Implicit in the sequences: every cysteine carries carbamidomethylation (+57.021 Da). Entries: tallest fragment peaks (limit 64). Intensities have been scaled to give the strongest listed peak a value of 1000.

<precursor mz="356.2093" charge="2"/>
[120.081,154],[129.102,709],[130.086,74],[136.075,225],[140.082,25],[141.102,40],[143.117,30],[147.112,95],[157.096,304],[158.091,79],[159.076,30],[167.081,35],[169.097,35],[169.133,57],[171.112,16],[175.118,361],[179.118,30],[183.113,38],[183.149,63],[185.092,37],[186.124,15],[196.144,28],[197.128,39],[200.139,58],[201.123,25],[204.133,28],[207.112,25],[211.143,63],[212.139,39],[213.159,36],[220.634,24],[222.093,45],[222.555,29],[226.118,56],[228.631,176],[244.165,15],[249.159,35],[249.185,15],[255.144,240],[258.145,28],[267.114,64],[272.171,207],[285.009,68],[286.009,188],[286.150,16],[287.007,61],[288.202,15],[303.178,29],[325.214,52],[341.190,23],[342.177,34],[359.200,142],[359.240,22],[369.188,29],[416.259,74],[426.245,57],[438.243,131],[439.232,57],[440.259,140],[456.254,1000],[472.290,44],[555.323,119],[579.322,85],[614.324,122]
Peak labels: 129.102 a(2); 157.096 b(2); 158.091 y(1)-NH3; 167.081 PS-H2O internal; 169.133 VP-CO internal; 175.118 y(1); 185.092 PS internal; 197.128 VP internal; 228.631 y(4) 2+; 255.144 y(2)-NH3; 272.171 y(2); 341.190 y(3)-H2O; 342.177 y(3)-NH3; 359.200 y(3); 438.243 y(4)-H2O; 439.232 y(4)-NH3; 456.254 y(4); 555.323 y(5)
Candidates, best first:
1. GVVPSPR [0.98]
Modified residues: none; Monoisotopic mass: 710.4075 Da; Precursor mass error: -4.9 ppm; Bond coverage: 5 of 6; Order not fixed by the main ion series: G1-V2

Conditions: The biological material was derived from Mus musculus. Sample conditions: material: male germ cells; fraction: fraction 3. For digestion, trypsin was used. Acquired on Q Exactive HF with HCD.